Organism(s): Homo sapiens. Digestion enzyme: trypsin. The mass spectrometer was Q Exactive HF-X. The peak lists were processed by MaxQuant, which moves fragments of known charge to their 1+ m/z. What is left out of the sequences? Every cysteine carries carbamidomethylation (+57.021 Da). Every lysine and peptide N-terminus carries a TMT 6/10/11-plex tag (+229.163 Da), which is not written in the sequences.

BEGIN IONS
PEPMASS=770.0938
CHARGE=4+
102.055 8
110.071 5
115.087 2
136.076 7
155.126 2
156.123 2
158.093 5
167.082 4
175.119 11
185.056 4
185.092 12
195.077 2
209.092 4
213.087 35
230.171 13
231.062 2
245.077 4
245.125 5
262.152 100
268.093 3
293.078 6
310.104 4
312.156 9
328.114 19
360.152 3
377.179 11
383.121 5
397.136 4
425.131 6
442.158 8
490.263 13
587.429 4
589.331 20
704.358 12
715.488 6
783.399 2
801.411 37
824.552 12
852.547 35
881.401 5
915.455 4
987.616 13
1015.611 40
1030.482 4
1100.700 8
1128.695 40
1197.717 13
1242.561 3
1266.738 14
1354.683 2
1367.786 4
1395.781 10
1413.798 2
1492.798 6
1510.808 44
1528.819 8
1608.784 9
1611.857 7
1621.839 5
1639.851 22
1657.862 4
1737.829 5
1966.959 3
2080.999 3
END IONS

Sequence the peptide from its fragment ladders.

For the precursor at m/z 770.0938 in charge state 4+, the neutral mass is 3076.346 Da.

Here is the y series, read from the C-terminus and starting from water plus a proton (19.018):
y1 175.119: +156.101 = R
y2 262.152: +87.033 = S
y3 377.179: +115.027 = D
y4 490.263: +113.084 = L/I
y5 589.331: +99.068 = V
y6 704.358: +115.027 = D
y7 801.411: +97.053 = P
y8 915.455: +114.044 = N
y9 1030.482: +115.027 = D
y11 1242.561: +212.079 = a gap, perhaps D + P
Between the last y ion and the whole peptide (MH+): 1834.79 = residues left unassigned

Take a proton (1.007) as the start and read the b series from the N-terminus:
b1 587.429: +586.422 = K(+229.16) with the terminal +229.16
b2 715.488: +128.059 = Q
b3 852.547: +137.059 = H
b4 1015.611: +163.064 = Y
b5 1128.695: +113.084 = L/I

b 1128.695 plus y 1242.561 differs from the neutral mass plus two protons by 707.10 = residues left unassigned

That gives KQHYL[gap 707.10][gap 212.079]DNPDVLDSR; these steps do not settle the rest. Read L as L or I.

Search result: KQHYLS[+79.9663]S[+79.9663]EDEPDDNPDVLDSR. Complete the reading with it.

The gap of 707.10 is S[+79.9663]S[+79.9663]EDE, calculated 707.109.
The gap of 212.079 is PD, calculated 212.080.
Calculated mass 3076.347 Da; observed 3076.346 Da.

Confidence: high
Annotated peaks:
175.119  y1
262.152  y2
377.179  y3
490.263  y4
589.331  y5
704.358  y6
801.411  y7
915.455  y8
1030.482  y9
1242.561  y11
587.429  b1
715.488  b2
852.547  b3
1015.611  b4
1128.695  b5
158.093  y1-NH3
245.125  y2-NH3
360.152  y3-NH3
783.399  y7-H2O
1197.717  b6-H3PO4
1608.784  b9-H3PO4
1737.829  b10-H3PO4
824.552  a3
987.616  a4
1100.700  a5
185.092  int PD-CO
213.087  int PD
231.062  int DD
245.077  int ED
312.156  int PDV
328.114  int PDD
442.158  int PDDN
102.055  E immonium
110.071  H immonium
136.076  Y immonium
230.171  tag ion